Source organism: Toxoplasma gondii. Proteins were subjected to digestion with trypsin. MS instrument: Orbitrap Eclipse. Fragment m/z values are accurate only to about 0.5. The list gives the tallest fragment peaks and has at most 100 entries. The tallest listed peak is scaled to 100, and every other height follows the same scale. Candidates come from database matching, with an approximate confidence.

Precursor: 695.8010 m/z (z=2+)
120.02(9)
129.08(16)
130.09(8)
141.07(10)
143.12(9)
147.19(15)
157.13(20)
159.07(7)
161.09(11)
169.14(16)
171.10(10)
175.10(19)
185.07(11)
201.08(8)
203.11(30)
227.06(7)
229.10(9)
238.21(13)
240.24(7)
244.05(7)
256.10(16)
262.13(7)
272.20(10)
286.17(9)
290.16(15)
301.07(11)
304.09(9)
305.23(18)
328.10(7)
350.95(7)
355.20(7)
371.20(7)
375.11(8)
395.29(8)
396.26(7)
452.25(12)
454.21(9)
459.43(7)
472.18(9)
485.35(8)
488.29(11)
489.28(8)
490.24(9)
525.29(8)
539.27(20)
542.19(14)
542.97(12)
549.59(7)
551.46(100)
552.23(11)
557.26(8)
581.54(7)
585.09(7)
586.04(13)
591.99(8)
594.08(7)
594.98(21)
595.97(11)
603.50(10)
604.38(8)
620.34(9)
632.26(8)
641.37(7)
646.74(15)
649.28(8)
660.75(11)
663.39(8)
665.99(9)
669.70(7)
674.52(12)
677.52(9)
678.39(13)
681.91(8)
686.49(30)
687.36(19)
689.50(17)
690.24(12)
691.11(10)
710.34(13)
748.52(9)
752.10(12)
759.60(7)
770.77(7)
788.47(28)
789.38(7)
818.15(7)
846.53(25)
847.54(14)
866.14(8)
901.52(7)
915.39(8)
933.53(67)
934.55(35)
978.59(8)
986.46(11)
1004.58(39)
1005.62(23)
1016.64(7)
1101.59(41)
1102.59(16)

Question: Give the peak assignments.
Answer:
- 147.19: y1 +K
- 305.23: y3 +SA
- 452.25: y4 +F
- 539.27: y5 +S
- 686.49: y6 +F
- 846.53: y7 +C[+57.0215]
- 933.53: y8 +S
- 1004.58: y9 +A
- 1101.59: y10 +P
- 551.46: y10^2
- 594.98: y11^2 +S
- 203.11: b2 +SD
- 290.16: b3 +S
- 915.39: y8-18
- 185.07: b2-18
- 272.20: b3-18
- 175.10: a2
- 262.13: a3
- 120.02: F immonium
- 847.54: y7 13C
- 934.55: y8 13C
- 1005.62: y9 13C
- 1102.59: y10 13C

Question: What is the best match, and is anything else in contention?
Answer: SDSPASC[+57.0215]FSFSAK (0.99)